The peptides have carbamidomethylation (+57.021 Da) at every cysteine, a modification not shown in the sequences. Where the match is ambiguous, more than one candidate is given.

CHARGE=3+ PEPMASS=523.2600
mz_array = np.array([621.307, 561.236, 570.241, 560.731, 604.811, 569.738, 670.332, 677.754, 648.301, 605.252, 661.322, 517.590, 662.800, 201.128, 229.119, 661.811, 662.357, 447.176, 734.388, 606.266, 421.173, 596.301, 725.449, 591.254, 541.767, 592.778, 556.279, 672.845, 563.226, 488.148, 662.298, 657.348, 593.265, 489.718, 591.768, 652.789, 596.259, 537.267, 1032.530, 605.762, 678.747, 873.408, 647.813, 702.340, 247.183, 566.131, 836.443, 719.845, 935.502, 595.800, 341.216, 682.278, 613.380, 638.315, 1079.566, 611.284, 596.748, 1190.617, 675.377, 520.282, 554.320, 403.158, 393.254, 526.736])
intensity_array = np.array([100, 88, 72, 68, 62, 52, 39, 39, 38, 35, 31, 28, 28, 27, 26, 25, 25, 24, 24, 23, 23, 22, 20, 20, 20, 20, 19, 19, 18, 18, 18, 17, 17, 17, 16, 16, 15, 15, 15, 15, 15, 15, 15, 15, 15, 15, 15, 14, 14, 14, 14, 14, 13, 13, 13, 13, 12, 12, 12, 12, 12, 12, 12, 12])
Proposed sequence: none found
Neutral mass: 1566.758 Da

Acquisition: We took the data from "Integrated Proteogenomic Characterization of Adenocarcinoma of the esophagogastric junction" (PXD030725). Source species: Homo sapiens. Sample conditions: material: esophagogastric junction tissue. The digestion used trypsin. Data acquired on autoflex.